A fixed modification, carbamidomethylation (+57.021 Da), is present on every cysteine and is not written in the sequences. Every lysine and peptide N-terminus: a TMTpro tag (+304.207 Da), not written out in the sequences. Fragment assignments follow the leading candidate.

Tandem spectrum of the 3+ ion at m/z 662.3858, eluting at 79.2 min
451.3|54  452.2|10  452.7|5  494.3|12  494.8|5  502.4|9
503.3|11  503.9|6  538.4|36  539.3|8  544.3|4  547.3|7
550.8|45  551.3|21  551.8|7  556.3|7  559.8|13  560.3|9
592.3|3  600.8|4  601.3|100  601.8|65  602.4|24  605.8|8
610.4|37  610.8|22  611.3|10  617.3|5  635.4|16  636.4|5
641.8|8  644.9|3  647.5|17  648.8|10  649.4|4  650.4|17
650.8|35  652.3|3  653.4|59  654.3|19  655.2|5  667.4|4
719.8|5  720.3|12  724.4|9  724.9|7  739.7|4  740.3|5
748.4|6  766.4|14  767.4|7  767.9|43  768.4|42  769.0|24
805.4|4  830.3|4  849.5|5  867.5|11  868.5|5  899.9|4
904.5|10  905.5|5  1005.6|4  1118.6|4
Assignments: y1 (451.3), y1 isotope (452.2), b6++ (452.7), b7-H2O++ (494.3), b7++ (503.3), y2 (538.4), y2 isotope (539.3), b8-H2O++ (550.8), b8++ (559.8), b9-H2O++ (601.3), b9++ (610.4), y3-H2O (635.4), y3 (653.4), y3 isotope (654.3), b11++ (724.4), y4 (766.4), y4 isotope (767.4), b12++ (767.9), b5 (805.4), y5-H2O (849.5), y5 (867.5), y5 isotope (868.5), b6 (904.5), b6 isotope (905.5), b7 (1005.6), b8 (1118.6)
Best candidate: GQVSEVTLTLDSK (99%)
Chemical formula: C74[13C]14H151N17[15N]4O29 | Monoisotopic mass: 1984.1338 Da | Precursor mass error: +0.9 ppm | Bonds covered: 8 of 12 | Measured neutral mass: 1984.136 Da

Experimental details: In terms of species, the sample is from Macaca mulatta. Sample details: run type: fraction series; material: seminal fluid; mixed conditions: pre-THC, moderate THC, heavy THC and post-discontinuation samples plus pooled reference. Proteolysis was carried out with trypsin. Spectra were acquired on Orbitrap Fusion. The fragment scans are low resolution (about ±0.5 m/z).